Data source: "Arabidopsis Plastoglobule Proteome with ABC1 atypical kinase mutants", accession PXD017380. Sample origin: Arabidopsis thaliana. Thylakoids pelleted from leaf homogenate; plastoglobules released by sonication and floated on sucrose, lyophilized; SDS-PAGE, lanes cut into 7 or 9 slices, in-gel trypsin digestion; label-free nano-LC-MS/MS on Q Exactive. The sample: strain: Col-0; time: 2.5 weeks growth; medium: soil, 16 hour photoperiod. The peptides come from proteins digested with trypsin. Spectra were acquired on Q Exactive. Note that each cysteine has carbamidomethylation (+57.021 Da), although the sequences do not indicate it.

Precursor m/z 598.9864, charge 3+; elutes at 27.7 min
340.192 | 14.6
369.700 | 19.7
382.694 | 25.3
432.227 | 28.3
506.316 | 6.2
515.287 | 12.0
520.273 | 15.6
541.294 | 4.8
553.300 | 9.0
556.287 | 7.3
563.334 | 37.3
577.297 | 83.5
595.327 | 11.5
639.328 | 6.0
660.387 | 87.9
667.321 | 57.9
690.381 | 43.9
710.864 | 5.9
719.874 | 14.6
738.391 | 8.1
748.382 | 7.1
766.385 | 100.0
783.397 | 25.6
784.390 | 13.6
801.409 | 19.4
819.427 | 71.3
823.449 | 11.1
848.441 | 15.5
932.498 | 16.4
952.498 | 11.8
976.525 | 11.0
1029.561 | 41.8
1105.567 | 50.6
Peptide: VGGSTHQVPIEIGSTQGK [good, 90%]
PTMs: none
Calculated monoisotopic mass: 1793.9272 Da
Precursor error: +5.7 ppm
Explained intensity: 66%
Backbone bonds with an ion: 8 of 17
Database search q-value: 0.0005
Measured neutral mass: 1793.937 Da
Residues whose order the peaks leave open: G2-Q7, S14-K18
Annotated peaks: 432.227 b9^2, 515.287 y10^2, 520.273 y5, 577.297 y6, 639.328 a7, 667.321 b7, 690.381 y7, 738.391 a8, 748.382 b8-H2O, 766.385 b8, 801.409 y8-H2O, 819.427 y8, 848.441 y17^2, 932.498 y9, 976.525 b10, 1029.561 y10, 1105.567 b11